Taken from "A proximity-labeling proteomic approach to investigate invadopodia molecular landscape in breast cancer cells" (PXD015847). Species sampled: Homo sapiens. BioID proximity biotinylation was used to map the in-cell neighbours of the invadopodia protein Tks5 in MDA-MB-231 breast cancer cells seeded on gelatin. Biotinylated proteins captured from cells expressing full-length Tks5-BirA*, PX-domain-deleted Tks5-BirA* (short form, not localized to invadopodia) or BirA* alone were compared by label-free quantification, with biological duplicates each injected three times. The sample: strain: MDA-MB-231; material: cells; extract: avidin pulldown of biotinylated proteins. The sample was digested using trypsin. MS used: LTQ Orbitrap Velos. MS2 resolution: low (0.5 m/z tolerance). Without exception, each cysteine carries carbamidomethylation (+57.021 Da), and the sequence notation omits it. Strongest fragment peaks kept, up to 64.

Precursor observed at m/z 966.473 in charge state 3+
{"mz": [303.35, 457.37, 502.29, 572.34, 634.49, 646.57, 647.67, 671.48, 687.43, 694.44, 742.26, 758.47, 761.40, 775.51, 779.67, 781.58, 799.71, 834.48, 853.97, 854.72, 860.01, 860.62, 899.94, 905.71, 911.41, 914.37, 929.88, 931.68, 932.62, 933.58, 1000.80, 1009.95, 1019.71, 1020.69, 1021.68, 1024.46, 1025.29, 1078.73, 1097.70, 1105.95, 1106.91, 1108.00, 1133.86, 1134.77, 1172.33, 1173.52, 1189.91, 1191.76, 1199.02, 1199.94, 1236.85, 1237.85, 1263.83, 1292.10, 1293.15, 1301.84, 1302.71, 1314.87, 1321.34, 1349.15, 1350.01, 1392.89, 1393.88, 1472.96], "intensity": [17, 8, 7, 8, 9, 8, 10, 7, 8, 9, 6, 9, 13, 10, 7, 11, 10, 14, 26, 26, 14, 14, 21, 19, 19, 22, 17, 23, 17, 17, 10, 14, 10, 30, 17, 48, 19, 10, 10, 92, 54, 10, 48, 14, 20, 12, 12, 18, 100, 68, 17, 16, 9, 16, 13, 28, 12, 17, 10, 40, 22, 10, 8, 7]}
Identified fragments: 303.35 (y2); 502.29 (b5); 671.48 (b6-NH3); 694.44 (y5); 761.40 (y13++); 781.58 (y6); 799.71 (y20+++); 834.48 (b7-NH3 or y7-H2O); 853.97 (y15++); 899.94 (y23+++); 1020.69 (y9); 1021.68 (y9 13C); 1024.46 (y18++); 1078.73 (b9); 1105.95 (y19++); 1191.76 (b10); 1199.02 (y20++); 1263.83 (y11); 1292.10 (y21++); 1349.15 (y23++); 1392.89 (y12); 1393.88 (y12 13C)
Sequence: NSGGWWYVQIGEKEGWAPASYIDKR
Est. probability: 0.99
Runners-up: none found
Explained intensity: 43%
Bonds covered: 14 of 24
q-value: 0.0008